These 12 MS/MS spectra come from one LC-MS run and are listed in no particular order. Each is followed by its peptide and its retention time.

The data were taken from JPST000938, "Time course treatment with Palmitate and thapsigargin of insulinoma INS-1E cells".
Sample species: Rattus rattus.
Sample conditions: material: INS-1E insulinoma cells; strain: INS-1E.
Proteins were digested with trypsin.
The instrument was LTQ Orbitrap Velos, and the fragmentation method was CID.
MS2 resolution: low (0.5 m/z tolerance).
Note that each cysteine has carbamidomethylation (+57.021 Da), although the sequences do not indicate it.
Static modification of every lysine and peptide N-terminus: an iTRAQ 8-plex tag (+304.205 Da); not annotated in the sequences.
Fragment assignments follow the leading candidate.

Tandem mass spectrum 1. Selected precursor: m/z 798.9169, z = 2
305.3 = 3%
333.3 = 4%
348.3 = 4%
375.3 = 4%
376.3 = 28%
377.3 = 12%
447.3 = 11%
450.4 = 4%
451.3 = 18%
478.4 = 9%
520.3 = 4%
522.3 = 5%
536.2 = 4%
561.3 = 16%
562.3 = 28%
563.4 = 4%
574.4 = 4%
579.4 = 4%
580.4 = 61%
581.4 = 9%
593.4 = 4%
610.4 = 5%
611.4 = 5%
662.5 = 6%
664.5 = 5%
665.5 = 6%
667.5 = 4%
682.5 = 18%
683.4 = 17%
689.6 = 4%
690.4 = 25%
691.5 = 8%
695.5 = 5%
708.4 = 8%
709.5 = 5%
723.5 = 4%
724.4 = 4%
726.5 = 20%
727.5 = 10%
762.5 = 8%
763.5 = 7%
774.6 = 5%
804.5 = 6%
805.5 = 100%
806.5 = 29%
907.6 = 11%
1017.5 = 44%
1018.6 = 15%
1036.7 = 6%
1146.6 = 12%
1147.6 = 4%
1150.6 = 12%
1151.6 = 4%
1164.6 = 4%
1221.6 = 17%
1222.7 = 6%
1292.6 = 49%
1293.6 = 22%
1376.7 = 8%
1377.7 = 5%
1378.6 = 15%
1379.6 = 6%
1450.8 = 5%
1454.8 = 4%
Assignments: 451.3 y1 +K | 580.4 y2 +E | 695.5 y3 +D | 907.6 y5 +DP | 1036.7 y6 +E | 1150.6 y7 +N | 1221.6 y8 +A | 376.3 b1 +A | 447.3 b2 +A | 561.3 b3 +N | 690.4 b4 +E | 805.5 b5 +D | 1017.5 b7 +PD | 1146.6 b8 +E | 562.3 y2-H2O | 774.6 y4-H2O | 348.3 a1 | 662.5 a4 | 581.4 y2 isotope | 691.5 b4 isotope | 806.5 b5 isotope | 1147.6 b8 isotope | 1151.6 y7 isotope | 1222.7 y8 isotope
Rank 1: AANEDPDEK
Est. probability: 99%
Other possibilities: none
tR = 12.7 min

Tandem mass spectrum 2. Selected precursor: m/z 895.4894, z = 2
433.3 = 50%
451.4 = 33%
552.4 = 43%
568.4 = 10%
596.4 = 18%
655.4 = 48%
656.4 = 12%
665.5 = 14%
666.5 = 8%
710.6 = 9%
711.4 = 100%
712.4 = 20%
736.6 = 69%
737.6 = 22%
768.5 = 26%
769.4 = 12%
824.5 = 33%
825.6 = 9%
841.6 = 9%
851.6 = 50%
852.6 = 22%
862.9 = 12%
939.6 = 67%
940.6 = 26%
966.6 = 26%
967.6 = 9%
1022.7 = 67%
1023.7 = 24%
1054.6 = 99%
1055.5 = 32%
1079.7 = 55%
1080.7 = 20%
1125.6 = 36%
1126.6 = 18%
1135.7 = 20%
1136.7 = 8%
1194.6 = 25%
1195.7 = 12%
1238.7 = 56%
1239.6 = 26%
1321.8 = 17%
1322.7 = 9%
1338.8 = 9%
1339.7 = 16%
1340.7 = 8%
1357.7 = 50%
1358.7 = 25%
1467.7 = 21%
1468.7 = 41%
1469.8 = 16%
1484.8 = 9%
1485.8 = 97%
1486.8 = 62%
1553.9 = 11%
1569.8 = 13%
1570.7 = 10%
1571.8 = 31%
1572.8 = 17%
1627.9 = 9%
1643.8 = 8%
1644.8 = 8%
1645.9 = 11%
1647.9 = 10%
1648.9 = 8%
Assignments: 451.4 y1 +K | 552.4 y2 +T | 665.5 y3 +I | 736.6 y4 +A | 851.6 y5 +D | 966.6 y6 +D | 1079.7 y7 +I | 1194.6 y8 +D | 1357.7 y9 +Y | 433.3 b1 +Q | 596.4 b2 +Y | 711.4 b3 +D | 824.5 b4 +I | 939.6 b5 +D | 1054.6 b6 +D | 1125.6 b7 +A | 1238.7 b8 +I | 1339.7 b9 +T | 1321.8 b9-H2O | 568.4 a2 | 712.4 b3 isotope | 737.6 y4 isotope | 825.6 b4 isotope | 852.6 y5 isotope | 940.6 b5 isotope | 967.6 y6 isotope | 1055.5 b6 isotope | 1080.7 y7 isotope | 1126.6 b7 isotope | 1195.7 y8 isotope | 1239.6 b8 isotope | 1340.7 b9 isotope | 1358.7 y9 isotope
Rank 1: QYDIDDAITK
Est. probability: 99%
Other possibilities: none
tR = 43.8 min

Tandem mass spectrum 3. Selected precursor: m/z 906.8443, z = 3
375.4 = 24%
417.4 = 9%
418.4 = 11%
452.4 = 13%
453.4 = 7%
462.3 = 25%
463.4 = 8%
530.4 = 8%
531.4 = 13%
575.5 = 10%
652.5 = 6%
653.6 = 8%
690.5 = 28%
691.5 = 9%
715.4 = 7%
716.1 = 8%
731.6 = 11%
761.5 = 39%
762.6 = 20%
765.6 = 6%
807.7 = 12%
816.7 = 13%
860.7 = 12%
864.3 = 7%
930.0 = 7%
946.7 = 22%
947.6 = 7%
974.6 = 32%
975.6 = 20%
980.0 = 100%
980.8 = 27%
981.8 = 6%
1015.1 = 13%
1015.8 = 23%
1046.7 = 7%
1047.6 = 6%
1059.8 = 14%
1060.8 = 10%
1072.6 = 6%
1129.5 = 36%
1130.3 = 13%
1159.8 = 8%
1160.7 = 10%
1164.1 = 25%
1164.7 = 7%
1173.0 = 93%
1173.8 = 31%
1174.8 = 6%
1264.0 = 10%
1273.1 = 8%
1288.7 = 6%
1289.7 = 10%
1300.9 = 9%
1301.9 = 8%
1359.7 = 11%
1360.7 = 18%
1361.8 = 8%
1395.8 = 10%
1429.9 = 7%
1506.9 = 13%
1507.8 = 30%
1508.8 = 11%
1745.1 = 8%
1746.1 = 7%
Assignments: 375.4 y3 +SLR | 462.3 y4 +S | 575.5 y5 +L | 690.5 y6 +D | 761.5 y7 +A | 860.7 y8 +V | 974.6 y9 +N | 1289.7 y12 +DSL | 418.4 b1 +I | 531.4 b2 +I | 731.6 b4 +SL | 946.7 b6 +SQ | 1059.8 b7 +L | 530.4 b7(2+) | 1300.9 b9 +LQ | 1429.9 b10 +E | 816.7 b12(2+) +DS | 1745.1 b13 +L | 930.0 b14(2+) +N | 980.0 b15(2+) +V | 1015.1 b16(2+) +A | 1072.6 b17(2+) +D | 1129.5 b18(2+) +L | 1273.1 b21(2+) +SSL | 807.7 b12-H2O(2+) | 864.3 b13-H2O(2+) | 1264.0 b21-H2O(2+) | 1173.0 b19(2+) or b8 | 463.4 y4 isotope | 691.5 y6 isotope | 762.6 y7 isotope | 947.6 b6 isotope | 975.6 y9 isotope | 1060.8 b7 isotope | 1301.9 b9 isotope | 1746.1 b13 isotope
Rank 1: IISLSQLLQEDSLNVADLSSLR
Est. probability: 99%
Other possibilities: none
tR = 73.5 min

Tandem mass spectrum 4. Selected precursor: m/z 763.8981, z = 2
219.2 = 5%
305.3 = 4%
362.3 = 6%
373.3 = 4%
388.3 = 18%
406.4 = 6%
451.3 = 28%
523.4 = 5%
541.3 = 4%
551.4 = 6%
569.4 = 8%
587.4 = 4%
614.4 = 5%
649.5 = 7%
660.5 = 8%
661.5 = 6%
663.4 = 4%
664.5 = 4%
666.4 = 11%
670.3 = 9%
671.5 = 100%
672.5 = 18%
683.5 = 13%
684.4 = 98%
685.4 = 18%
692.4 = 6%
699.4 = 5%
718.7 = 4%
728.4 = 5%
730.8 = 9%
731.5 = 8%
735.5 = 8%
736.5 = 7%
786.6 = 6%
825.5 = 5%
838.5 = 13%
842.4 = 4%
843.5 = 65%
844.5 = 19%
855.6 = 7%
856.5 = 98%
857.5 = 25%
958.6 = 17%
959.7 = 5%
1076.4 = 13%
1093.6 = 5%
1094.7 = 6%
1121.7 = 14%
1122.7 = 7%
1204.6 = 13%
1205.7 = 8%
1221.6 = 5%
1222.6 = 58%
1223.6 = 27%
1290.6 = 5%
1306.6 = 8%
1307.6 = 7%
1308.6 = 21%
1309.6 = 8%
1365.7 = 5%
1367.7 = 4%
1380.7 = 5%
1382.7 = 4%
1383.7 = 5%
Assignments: 451.3 y1 +K | 614.4 y2 +Y | 671.5 y3 +G | 786.6 y4 +D | 843.5 y5 +G | 958.6 y6 +D | 1121.7 y7 +Y | 406.4 b1 +T | 569.4 b2 +Y | 684.4 b3 +D | 856.5 b5 +GD | 825.5 y5-H2O | 551.4 b2-H2O | 666.4 b3-H2O | 838.5 b5-H2O | 541.3 a2 | 672.5 y3 isotope | 685.4 b3 isotope | 844.5 y5 isotope | 857.5 b5 isotope | 959.7 y6 isotope | 1122.7 y7 isotope
Rank 1: TYDGDGYK
Est. probability: 99%
Other possibilities: none
tR = 22.8 min

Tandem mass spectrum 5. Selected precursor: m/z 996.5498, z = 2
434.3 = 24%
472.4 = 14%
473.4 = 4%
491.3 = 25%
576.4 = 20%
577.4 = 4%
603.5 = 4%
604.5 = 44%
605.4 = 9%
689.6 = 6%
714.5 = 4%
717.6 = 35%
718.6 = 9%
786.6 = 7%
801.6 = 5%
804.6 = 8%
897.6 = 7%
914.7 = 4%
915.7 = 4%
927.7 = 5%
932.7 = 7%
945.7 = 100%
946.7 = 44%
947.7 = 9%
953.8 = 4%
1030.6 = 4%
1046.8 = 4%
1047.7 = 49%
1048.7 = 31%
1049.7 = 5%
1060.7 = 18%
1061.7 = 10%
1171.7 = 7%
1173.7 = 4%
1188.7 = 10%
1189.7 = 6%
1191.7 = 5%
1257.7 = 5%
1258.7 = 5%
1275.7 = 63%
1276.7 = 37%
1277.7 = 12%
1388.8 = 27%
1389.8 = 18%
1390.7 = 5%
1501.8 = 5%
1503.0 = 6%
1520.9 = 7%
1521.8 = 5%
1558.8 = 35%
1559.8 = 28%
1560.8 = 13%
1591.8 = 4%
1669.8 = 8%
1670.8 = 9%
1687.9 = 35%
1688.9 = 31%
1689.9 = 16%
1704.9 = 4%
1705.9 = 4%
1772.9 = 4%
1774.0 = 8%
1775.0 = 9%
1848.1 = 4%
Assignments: 472.4 y4 | 714.5 y6 +LE | 801.6 y7 +S | 945.7 y9 +GS | 1060.7 y10 +D | 1188.7 y11 +Q | 1275.7 y12 +S | 1388.8 y13 +I | 1501.8 y14 +L | 1558.8 y15 +G | 434.3 b1 +E | 491.3 b2 +G | 604.5 b3 +L | 717.6 b4 +I | 804.6 b5 +S | 932.7 b6 +Q | 1047.7 b7 +D | 1191.7 b9 +GS | 1520.9 b12 +SLE | 1591.8 b13 +A | 1704.9 b14 +L | 927.7 y9-H2O | 1171.7 y11-NH3 | 1257.7 y12-H2O | 786.6 b5-H2O | 914.7 b6-H2O | 1030.6 b7-NH3 | 1173.7 b9-H2O | 1503.0 b12-H2O | 576.4 a3 | 689.6 a4 | 605.4 b3 isotope | 718.6 b4 isotope | 946.7 y9 isotope | 1048.7 b7 isotope | 1061.7 y10 isotope | 1189.7 y11 isotope | 1276.7 y12 isotope | 1389.8 y13 isotope | 1521.8 b12 isotope | 1559.8 y15 isotope | 1705.9 b14 isotope
Rank 1: EGLISQDGSSLEALLR
Est. probability: 99%
Other possibilities: none
tR = 59.7 min

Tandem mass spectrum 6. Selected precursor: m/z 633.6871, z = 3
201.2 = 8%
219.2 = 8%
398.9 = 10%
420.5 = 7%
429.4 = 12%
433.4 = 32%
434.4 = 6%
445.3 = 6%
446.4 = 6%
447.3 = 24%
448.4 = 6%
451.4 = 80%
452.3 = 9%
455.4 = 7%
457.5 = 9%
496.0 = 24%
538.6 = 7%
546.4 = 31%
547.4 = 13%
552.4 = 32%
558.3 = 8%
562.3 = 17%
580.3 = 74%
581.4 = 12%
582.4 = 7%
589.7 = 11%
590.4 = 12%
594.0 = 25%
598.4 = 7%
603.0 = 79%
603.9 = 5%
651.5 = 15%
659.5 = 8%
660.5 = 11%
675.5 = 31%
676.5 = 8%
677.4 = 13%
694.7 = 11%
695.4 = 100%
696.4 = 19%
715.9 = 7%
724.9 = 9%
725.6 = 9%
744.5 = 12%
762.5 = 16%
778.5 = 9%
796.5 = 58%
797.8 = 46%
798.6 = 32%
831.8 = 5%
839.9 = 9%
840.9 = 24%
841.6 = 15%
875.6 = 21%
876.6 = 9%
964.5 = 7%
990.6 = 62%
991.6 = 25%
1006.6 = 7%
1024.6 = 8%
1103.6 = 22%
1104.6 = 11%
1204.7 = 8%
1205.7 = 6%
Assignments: 451.4 y1 +K | 580.3 y2 +E | 695.4 y3 +D | 796.5 y4 +T | 398.9 y4(2+) | 455.4 y5(2+) +L | 1024.6 y6 +D | 433.4 b1 +Q | 546.4 b2 +L | 675.5 b3 +E | 762.5 b4 +S | 875.6 b5 +L | 990.6 b6 +D | 496.0 b6(2+) | 1103.6 b7 +L | 552.4 b7(2+) | 1204.7 b8 +T | 603.0 b8(2+) | 660.5 b9(2+) +D | 562.3 y2-H2O | 778.5 y4-H2O | 1006.6 y6-H2O | 744.5 b4-H2O | 429.4 b5-H2O(2+) | 594.0 b8-H2O(2+) | 651.5 b9-H2O(2+) | 715.9 b10-H2O(2+) | 677.4 y9(2+) or y3-H2O | 452.3 y1 isotope | 547.4 b2 isotope | 581.4 y2 isotope | 676.5 b3 isotope | 696.4 y3 isotope | 876.6 b5 isotope | 991.6 b6 isotope | 1104.6 b7 isotope | 1205.7 b8 isotope
Rank 1: QLESLDLTDEK
Est. probability: 99%
Other possibilities: none
tR = 47.1 min

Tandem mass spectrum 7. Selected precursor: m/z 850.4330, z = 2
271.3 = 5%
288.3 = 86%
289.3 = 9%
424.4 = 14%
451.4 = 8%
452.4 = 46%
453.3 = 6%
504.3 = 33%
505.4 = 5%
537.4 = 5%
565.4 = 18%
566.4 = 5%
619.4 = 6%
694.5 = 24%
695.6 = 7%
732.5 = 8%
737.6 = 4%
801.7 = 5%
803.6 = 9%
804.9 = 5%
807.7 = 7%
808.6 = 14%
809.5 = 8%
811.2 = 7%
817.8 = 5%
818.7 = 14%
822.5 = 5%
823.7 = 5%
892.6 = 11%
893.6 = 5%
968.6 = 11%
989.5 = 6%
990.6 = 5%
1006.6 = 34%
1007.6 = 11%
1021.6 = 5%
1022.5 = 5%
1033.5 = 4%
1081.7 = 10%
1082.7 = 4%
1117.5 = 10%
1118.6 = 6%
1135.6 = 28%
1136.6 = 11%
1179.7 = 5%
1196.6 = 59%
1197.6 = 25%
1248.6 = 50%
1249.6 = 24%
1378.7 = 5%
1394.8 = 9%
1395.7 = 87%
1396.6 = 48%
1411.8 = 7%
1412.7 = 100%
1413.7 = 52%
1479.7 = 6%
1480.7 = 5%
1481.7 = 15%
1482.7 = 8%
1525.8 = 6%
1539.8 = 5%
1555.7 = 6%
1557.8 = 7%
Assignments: 288.3 y2 +LR | 504.3 y4 +TD | 619.4 y5 +D | 732.5 y6 +L | 892.6 y7 +C | 1006.6 y8 +N | 1135.6 y9 +E | 1248.6 y10 +L | 452.4 b1 +F | 565.4 b2 +L | 694.5 b3 +E | 808.6 b4 +N | 968.6 b5 +C | 1081.7 b6 +L | 1196.6 b7 +D | 1412.7 b9 +TD | 1525.8 b10 +L | 271.3 y2-NH3 | 989.5 y8-NH3 | 1117.5 y9-H2O | 1179.7 b7-NH3 | 1394.8 b9-H2O | 1395.7 b9-NH3 | 424.4 a1 | 537.4 a2 | 453.3 b1 isotope | 505.4 y4 isotope | 566.4 b2 isotope | 695.6 b3 isotope | 809.5 b4 isotope | 893.6 y7 isotope | 990.6 y8-NH3 isotope | 1007.6 y8 isotope | 1082.7 b6 isotope | 1136.6 y9 isotope | 1197.6 b7 isotope | 1249.6 y10 isotope | 1396.6 b9-NH3 isotope | 1413.7 b9 isotope
Rank 1: FLENCLDTDLR
Est. probability: 99%
Other possibilities: none
tR = 54.8 min

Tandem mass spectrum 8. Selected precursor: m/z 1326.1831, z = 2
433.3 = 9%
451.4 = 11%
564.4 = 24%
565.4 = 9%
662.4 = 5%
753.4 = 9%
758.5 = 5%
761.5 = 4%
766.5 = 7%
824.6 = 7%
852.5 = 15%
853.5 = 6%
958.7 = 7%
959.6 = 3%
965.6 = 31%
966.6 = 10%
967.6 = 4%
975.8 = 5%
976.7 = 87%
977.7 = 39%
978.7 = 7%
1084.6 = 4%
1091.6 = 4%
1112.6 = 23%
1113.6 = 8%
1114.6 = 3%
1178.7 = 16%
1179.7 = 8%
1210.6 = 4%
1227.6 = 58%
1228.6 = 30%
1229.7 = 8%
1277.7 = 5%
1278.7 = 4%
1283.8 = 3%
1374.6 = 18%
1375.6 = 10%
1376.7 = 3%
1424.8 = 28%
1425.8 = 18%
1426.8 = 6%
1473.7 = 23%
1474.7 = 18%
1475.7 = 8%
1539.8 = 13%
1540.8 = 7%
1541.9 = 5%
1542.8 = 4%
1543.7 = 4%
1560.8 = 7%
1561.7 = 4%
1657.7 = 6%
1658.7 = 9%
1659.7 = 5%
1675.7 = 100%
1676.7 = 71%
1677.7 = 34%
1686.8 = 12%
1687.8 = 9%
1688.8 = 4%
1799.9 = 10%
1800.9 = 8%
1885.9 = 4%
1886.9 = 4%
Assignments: 451.4 y1 +K | 564.4 y2 +L | 766.5 y4 +SD | 976.7 y6 +PL | 1091.6 y7 +D | 1178.7 y8 +S | 1277.7 y9 +V | 1424.8 y10 +F | 1539.8 y11 +D | 1686.8 y12 +F | 1799.9 y13 +L | 433.3 b1 +Q | 753.4 b3 +CC | 852.5 b4 +V | 965.6 b5 +L | 1112.6 b6 +F | 1227.6 b7 +D | 1374.6 b8 +F | 1473.7 b9 +V | 1560.8 b10 +S | 1675.7 b11 +D | 1885.9 b13 +PL | 662.4 y3-NH3 | 958.7 y6-H2O | 761.5 y11-H2O(2+) | 1210.6 b7-NH3 | 1657.7 b11-H2O | 1658.7 b11-NH3 | 1084.6 a6 | 853.5 b4 isotope | 966.6 b5 isotope | 977.7 y6 isotope | 1113.6 b6 isotope | 1179.7 y8 isotope | 1228.6 b7 isotope | 1278.7 y9 isotope | 1375.6 b8 isotope | 1425.8 y10 isotope | 1474.7 b9 isotope | 1540.8 y11 isotope | 1561.7 b10 isotope | 1659.7 b11-NH3 isotope | 1676.7 b11 isotope | 1687.8 y12 isotope | 1800.9 y13 isotope | 1886.9 b13 isotope
Rank 1: QCCVLFDFVSDPLSDLK
Est. probability: 99%
Other possibilities: none
tR = 65.8 min

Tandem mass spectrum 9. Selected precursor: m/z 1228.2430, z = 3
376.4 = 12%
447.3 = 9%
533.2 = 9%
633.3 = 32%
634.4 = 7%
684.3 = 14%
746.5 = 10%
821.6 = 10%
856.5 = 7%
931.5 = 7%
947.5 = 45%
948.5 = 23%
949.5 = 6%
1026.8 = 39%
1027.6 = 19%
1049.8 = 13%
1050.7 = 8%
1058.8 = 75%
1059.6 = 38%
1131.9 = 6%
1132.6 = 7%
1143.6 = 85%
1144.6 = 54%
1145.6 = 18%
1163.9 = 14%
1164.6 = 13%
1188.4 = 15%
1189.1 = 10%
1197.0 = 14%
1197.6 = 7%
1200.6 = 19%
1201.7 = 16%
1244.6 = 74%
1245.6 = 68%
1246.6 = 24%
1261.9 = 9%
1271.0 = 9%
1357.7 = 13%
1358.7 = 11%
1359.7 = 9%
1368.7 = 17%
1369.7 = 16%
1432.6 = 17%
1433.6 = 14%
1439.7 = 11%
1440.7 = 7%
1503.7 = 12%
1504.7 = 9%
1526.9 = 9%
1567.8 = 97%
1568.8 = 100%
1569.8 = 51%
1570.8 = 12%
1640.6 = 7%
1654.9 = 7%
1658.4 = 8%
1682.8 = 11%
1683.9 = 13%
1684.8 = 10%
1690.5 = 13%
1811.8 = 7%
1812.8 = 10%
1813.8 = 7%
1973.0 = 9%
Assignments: 533.2 y4 | 947.5 y8 | 1143.6 y10 +PV | 1244.6 y11 +T | 1357.7 y12 +I | 1567.8 y14 +PL | 1682.8 y15 +D | 1811.8 y16 +E | 447.3 b2 +AA | 633.3 b4 +AD | 746.5 b5 +L | 1432.6 b10 | 1503.7 b11 +A | 1640.6 b12 +H | 856.5 b13(2+) +A | 1058.8 b16(2+) +CED | 1163.9 b18(2+) +PL | 1271.0 b20(2+) +IT | 1368.7 b22(2+) +PV | 1683.9 a13 | 634.4 b4 isotope | 948.5 y8 isotope | 1144.6 y10 isotope | 1245.6 y11 isotope | 1358.7 y12 isotope | 1433.6 b10 isotope | 1504.7 b11 isotope | 1568.8 y14 isotope
Rank 1: AAADLM(+15.99)TYCDAHACEDPLITPVPTSENPFR
Est. probability: 99%
Other possibilities: none
tR = 54.6 min

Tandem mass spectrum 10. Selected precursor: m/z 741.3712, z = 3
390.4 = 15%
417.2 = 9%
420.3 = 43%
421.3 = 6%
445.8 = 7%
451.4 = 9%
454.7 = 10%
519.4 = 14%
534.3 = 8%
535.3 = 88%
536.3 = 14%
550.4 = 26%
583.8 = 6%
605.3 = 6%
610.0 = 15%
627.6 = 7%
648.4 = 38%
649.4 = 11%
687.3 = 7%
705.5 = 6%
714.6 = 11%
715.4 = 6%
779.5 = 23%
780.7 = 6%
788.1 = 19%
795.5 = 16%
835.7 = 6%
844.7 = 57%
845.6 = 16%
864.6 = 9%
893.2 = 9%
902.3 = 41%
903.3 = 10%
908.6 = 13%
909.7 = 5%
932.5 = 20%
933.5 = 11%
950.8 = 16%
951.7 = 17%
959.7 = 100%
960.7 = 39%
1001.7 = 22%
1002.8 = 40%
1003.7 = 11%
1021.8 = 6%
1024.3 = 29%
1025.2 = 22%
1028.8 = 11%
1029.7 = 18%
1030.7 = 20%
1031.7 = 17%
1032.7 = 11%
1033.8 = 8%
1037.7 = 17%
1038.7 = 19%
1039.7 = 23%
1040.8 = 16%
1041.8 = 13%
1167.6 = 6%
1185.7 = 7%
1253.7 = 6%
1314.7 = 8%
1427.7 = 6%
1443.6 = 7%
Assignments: 779.5 y4 | 390.4 y4(2+) | 908.6 y5 +E | 1037.7 y6 +E | 519.4 y6(2+) | 583.8 y7(2+) +E | 1253.7 y8 +S | 627.6 y8(2+) | 1427.7 y10 +SS | 714.6 y10(2+) | 788.1 y11(2+) +F | 844.7 y12(2+) +I | 902.3 y13(2+) +D | 420.3 b1 +D | 535.3 b2 +D | 648.4 b3 +I | 795.5 b4 +F | 1185.7 b8 | 1314.7 b9 +E | 1443.6 b10 +E | 835.7 y12-H2O(2+) | 893.2 y13-H2O(2+) | 864.6 b5-H2O | 1167.6 b8-H2O | 421.3 b1 isotope | 536.3 b2 isotope | 649.4 b3 isotope | 780.7 y4 isotope | 909.7 y5 isotope
Rank 1: DDIFSSSEEEGKDR
Est. probability: 99%
Other possibilities: none
tR = 37.7 min

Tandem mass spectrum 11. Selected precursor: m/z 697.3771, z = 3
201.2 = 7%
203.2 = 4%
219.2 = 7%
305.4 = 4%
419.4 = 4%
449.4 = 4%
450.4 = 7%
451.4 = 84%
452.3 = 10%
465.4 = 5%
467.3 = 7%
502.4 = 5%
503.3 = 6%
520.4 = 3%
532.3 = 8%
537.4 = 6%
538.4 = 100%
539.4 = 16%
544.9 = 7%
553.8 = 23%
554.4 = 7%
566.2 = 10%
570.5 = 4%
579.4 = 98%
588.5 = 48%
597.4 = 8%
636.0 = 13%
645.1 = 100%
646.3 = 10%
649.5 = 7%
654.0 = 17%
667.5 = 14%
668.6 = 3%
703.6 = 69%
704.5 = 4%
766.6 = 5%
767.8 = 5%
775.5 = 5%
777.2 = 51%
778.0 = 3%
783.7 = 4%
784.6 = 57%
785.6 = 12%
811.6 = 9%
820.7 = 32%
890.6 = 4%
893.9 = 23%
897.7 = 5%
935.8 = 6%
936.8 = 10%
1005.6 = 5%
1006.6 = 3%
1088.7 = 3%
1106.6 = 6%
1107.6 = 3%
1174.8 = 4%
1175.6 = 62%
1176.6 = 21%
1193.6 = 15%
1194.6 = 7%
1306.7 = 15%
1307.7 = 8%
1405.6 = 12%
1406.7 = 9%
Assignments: 451.4 y1 +K | 538.4 y2 +S | 784.6 y4 +VF | 897.7 y5 +L | 449.4 y5(2+) | 419.4 b1 +N | 532.3 b2 +L | 775.5 b4 +NE | 890.6 b5 +D | 1005.6 b6 +D | 503.3 b6(2+) | 1106.6 b7 +T | 553.8 b7(2+) | 1193.6 b8 +S | 597.4 b8(2+) | 1306.7 b9 +L | 654.0 b9(2+) | 1405.6 b10 +V | 703.6 b10(2+) | 777.2 b11(2+) +F | 820.7 b12(2+) +S | 520.4 y2-H2O | 667.5 y3-H2O | 766.6 y4-H2O | 649.5 y9-H2O(2+) | 544.9 b7-H2O(2+) | 1175.6 b8-H2O | 588.5 b8-H2O(2+) | 645.1 b9-H2O(2+) | 811.6 b12-H2O(2+) | 452.3 y1 isotope | 539.4 y2 isotope | 668.6 y3-H2O isotope | 785.6 y4 isotope | 1006.6 b6 isotope | 1107.6 b7 isotope | 1176.6 b8-H2O isotope | 1194.6 b8 isotope | 1307.7 b9 isotope | 1406.7 b10 isotope
Rank 1: NLNEDDTSLVFSK
Est. probability: 99%
Other possibilities: none
tR = 47.6 min

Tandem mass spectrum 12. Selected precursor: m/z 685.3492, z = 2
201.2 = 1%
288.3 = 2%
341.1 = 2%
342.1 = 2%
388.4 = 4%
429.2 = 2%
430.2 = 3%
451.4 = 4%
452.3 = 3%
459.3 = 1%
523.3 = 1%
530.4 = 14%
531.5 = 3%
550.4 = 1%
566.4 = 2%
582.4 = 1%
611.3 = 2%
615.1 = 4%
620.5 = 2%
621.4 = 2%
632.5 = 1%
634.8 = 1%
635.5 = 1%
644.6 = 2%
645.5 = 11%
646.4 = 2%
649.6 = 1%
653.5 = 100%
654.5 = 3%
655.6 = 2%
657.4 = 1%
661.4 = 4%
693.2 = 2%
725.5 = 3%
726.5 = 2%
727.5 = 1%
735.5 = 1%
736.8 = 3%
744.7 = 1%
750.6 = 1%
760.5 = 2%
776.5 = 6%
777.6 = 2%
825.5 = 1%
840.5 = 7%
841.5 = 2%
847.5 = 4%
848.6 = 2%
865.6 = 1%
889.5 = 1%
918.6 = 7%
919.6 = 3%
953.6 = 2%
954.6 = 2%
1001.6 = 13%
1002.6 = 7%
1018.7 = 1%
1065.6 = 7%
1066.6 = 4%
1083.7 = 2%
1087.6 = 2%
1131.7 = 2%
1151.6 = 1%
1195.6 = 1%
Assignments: 530.4 y4 | 645.5 y5 +D | 847.5 y7 +SD | 918.6 y8 +A | 452.3 b1 +M(+15.99) | 725.5 b4 +ASD | 840.5 b5 +D | 1066.6 b7 +LL | 531.5 y4 isotope | 646.4 y5 isotope | 726.5 b4 isotope | 841.5 b5 isotope | 848.6 y7 isotope | 919.6 y8 isotope
Rank 1: M(+15.99)ASDDLLER
Est. probability: 99%
Other possibilities: none
tR = 34.5 min